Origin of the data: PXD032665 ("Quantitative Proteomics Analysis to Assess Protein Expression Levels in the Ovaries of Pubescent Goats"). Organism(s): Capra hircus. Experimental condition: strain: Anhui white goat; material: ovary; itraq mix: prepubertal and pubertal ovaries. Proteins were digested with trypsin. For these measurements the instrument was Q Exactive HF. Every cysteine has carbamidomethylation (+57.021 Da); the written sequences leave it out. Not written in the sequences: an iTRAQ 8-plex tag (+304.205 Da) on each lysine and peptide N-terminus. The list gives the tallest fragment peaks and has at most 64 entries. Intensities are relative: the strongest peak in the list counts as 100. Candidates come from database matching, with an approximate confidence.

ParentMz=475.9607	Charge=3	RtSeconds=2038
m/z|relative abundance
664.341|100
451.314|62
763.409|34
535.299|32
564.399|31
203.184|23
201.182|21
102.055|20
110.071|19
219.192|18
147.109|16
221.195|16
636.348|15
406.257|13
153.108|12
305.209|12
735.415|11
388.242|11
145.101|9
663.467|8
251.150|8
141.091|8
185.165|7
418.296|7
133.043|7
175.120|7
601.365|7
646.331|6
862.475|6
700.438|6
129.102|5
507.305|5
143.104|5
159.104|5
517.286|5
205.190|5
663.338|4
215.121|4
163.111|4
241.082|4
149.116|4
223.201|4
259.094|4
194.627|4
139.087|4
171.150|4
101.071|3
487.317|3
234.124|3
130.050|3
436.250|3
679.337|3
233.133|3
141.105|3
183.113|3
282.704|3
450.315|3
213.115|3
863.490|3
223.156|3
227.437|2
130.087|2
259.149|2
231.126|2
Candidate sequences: {"TEEVVLK": "98%"}
Modifications: only the fixed ones
Chemical formula: C50[13C]14H112N14[15N]2O19
Share of listed intensity explained: 54%
Measured neutral mass: 1424.860 Da
Order not shown by the fragments: none
Explained peaks:
b3 664.341
y1 451.314
b4 763.409
b2 535.299
y2 564.399
imm. E 102.055
a3 636.348
b1 406.257
intact tag 305.209
a4 735.415
y3 663.467
b3-18 646.331
b5 862.475
a2 507.305
b2-18 517.286
y2^2 282.704